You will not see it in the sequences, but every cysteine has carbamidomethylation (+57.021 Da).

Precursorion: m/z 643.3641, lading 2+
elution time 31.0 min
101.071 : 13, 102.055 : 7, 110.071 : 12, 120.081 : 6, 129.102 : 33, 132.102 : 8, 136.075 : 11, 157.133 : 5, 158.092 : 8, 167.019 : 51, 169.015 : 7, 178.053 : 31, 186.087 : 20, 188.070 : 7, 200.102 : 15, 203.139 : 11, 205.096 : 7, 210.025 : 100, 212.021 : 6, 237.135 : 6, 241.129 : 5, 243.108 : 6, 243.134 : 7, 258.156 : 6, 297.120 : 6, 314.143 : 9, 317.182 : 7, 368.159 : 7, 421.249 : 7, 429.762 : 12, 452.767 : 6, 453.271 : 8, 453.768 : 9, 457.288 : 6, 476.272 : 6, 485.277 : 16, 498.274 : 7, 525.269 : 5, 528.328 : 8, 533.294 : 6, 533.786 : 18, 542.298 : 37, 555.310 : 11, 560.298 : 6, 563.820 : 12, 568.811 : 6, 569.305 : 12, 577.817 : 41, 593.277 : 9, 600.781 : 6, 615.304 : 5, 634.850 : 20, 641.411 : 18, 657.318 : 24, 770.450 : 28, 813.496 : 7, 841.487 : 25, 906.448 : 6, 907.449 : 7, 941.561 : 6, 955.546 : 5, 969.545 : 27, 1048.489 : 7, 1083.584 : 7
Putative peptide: TRKAALEAQNAL
Est. probability: 99%
Theoretical neutral mass: 1284.7150 Da; Explained intensity: 41%; Precursor neutral mass: 1284.714 Da
Fragment ions:
101.071 : 13 [imm. Q], 102.055 : 7 [imm. E], 110.071 : 12 [?], 120.081 : 6 [?], 129.102 : 33 [?], 132.102 : 8 [y1], 136.075 : 11 [?], 157.133 : 5 [?], 158.092 : 8 [?], 167.019 : 51 [?], 169.015 : 7 [?], 178.053 : 31 [?], 186.087 : 20 [?], 188.070 : 7 [?], 200.102 : 15 [?], 203.139 : 11 [y2], 205.096 : 7 [?], 210.025 : 100 [?], 212.021 : 6 [?], 237.135 : 6 [?], 241.129 : 5 [b2-NH3], 243.108 : 6 [?], 243.134 : 7 [?], 258.156 : 6 [b2], 297.120 : 6 [?], 314.143 : 9 [?], 317.182 : 7 [y3], 368.159 : 7 [?], 421.249 : 7 [b8(2+)], 429.762 : 12 [?], 452.767 : 6 [?], 453.271 : 8 [?], 453.768 : 9 [?], 457.288 : 6 [b4], 476.272 : 6 [b9-H2O(2+)], 485.277 : 16 [b9(2+)], 498.274 : 7 [?], 525.269 : 5 [?], 528.328 : 8 [b5], 533.294 : 6 [b10-H2O(2+)], 533.786 : 18 [b10-NH3(2+)], 542.298 : 37 [b10(2+)], 555.310 : 11 [?], 560.298 : 6 [?], 563.820 : 12 [?], 568.811 : 6 [b11-H2O(2+)], 569.305 : 12 [b11-NH3(2+)], 577.817 : 41 [b11(2+)], 593.277 : 9 [?], 600.781 : 6 [?], 615.304 : 5 [?], 634.850 : 20 [precursor-NH3(2+)], 641.411 : 18 [b6], 657.318 : 24 [?], 770.450 : 28 [b7], 813.496 : 7 [a8], 841.487 : 25 [b8], 906.448 : 6 [?], 907.449 : 7 [?], 941.561 : 6 [?], 955.546 : 5 [?], 969.545 : 27 [b9], 1048.489 : 7 [?], 1083.584 : 7 [b10]

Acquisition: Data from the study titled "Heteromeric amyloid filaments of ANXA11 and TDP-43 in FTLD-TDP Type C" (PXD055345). The sample derives from Homo sapiens. Sample conditions: material: prefrontal cortex, sarkosyl-insoluble filament extract; clinical group: FTLD-TDP type C; extract: sarkosyl-insoluble, chymotrypsin digest; fraction: 1. Peptides were generated by digestion with chymotrypsin. MS2 spectra: HCD, acquired on Q Exactive Plus.